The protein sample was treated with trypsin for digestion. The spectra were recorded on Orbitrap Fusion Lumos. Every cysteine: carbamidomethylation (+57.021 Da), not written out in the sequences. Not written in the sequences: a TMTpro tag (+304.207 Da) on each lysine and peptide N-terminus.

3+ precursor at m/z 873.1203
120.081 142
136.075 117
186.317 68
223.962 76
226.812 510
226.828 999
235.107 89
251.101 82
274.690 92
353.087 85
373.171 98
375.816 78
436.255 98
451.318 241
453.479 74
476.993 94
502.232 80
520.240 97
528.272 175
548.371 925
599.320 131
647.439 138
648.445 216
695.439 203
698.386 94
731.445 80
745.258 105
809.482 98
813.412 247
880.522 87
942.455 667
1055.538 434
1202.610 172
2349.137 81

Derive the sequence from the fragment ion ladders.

For the precursor at m/z 873.1203 in charge state 3+, the neutral mass is 2616.339 Da.

y ions read from the C-terminal end; the starting point is water plus a proton (19.018):
y1 451.318: +432.300 = K(+304.21)
y2 548.371: +97.053 = P
y3 695.439: +147.068 = F
y4 809.482: +114.043 = N
y5 880.522: +71.040 = A
From the last y ion to the whole peptide (MH+): 1736.82 = an unassigned stretch

b-ion ladder, read starting at the N-terminus, from a single proton (1.007):
b1 436.255: +435.248 = M with the terminal +304.21
b2 599.320: +163.065 = Y
b3 698.386: +99.066 = V
b4 813.412: +115.026 = D
b5 942.455: +129.043 = E
b6 1055.538: +113.083 = L/I
b7 1202.610: +147.072 = F

Joining the ladders at b 1202.610 and y 880.522: 535.22 = an unassigned stretch

These singly charged ions give only part of the sequence: MYVDELF(535.22 Da)ANFPK. L stands for leucine or isoleucine, which have the same mass.

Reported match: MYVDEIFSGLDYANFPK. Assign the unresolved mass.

- SGLDY: calculated 535.228, observed 535.22
Whole peptide: calculated 2616.343 Da, measured 2616.339.

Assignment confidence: almost certain, 99%
Peak labels: 120.081 is imm. F, 136.075 is imm. Y, 235.107 is internal FS, 274.690 is y2 2+, 373.171 is internal SGLD, 436.255 is b1, 451.318 is y1, 548.371 is y2, 599.320 is b2, 695.439 is y3, 698.386 is b3, 809.482 is y4, 813.412 is b4, 880.522 is y5, 942.455 is b5, 1055.538 is b6, 1202.610 is b7